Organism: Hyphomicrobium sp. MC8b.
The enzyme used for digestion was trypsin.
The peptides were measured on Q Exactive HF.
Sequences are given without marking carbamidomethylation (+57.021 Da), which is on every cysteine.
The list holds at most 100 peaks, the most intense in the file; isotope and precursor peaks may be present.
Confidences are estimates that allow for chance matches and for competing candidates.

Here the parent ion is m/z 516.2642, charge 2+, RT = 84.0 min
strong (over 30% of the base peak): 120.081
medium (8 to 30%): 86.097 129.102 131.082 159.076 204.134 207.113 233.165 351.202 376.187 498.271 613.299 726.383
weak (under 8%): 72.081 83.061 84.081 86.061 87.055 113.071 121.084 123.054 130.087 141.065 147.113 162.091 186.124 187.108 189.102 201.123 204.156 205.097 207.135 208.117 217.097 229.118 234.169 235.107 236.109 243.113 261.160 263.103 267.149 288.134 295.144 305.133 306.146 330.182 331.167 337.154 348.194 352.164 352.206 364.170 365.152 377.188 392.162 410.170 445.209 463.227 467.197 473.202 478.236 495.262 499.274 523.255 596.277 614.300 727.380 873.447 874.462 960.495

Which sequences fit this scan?
ASFLDFFGK
Confidence in the match: 99%

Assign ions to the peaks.
120.081 Imm-F, 204.134 y_2, 351.202 y_3, 207.113 internal SF-28, 131.082 a_2, 613.299 y_5, 498.271 y_4, 726.383 y_6, 376.187 internal FLD, 86.097 Imm-L/I, 233.165 internal FL-28, 129.102 y_1-18, 159.076 b_2, 235.107 internal SF, 288.134 b_3-18, 147.113 y_1, 84.081 Imm-K-17, 263.103 internal DF, 121.084 Imm-F 13C, 267.149 internal FF-28, 186.124 y_2-18, 130.087 y_1-17, 614.300 y_5 13C, 229.118 internal LD, 873.447 y_7, 295.144 internal FF, 261.160 internal FL, 499.274 y_4 13C, 410.170 internal DFF, 141.065 b_2-18, 352.206 y_3 13C, 217.097 internal SF-18, 523.255 internal FLDF, 187.108 y_2-17, 377.188 internal FLD 13C, 348.194 internal SFL, 596.277 y_5-17, 208.117 internal SF-28 13C, 234.169 internal FL-28 13C, 201.123 internal LD-28, 306.146 b_3, 352.164 internal FFG, 205.097 internal FG, 236.109 internal SF 13C, 330.182 internal SFL-18

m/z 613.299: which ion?
m/z 613.299 is due to y_5, that is, the last 5 residues (DFFGK), charge 1+.

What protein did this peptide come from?
Alanine--tRNA ligase (alaS, A0A1I7N360, Hyphomicrobium facile), residues 56 to 64.